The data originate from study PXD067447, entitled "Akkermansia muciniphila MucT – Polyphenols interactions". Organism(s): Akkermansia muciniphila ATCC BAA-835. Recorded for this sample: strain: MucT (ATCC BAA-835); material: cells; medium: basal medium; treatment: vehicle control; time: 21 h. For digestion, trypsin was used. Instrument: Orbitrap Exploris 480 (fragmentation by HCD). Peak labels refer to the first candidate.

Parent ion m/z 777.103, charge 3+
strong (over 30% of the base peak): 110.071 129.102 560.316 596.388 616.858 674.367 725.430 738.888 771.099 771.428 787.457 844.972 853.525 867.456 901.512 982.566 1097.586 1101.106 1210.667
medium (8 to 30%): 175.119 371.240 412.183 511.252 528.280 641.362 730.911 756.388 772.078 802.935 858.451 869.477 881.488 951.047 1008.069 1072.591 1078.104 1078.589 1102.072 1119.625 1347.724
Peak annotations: 110.071 is imm(H) | 175.119 is y1 | 371.240 is y3 | 412.183 is b4-NH3 | 511.252 is b5-NH3 | 528.280 is b5 | 560.316 is y9++ | 596.388 is y5 | 616.858 is y10++ | 641.362 is b6 | 674.367 is b12++ | 725.430 is y6 | 730.911 is y12++ | 738.888 is b13++ | 756.388 is b7 | 771.099 is prec-H2O+++ | 771.428 is prec-NH3+++ | 787.457 is y13++ | 802.935 is b14++ | 844.972 is y14++ | 853.525 is y7 | 858.451 is b15-H2O++ | 867.456 is b15++ | 869.477 is b8 | 901.512 is y15++ | 951.047 is y16++ | 982.566 is b9 | 1008.069 is y17++ | 1072.591 is y18++ | 1097.586 is b10 | 1101.106 is y19++ | 1119.625 is y9 | 1210.667 is b11 | 1347.724 is b12
Candidate peptides: {"KGENVIDILDLHEKEPKPVR": 0.99}
Elemental formula: C103H173N29O32 | Cleavages seen: 17 of 19 | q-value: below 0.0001 | Organism: Akkermansia muciniphila | Residues the ladder does not order: P16-K17, P18-V19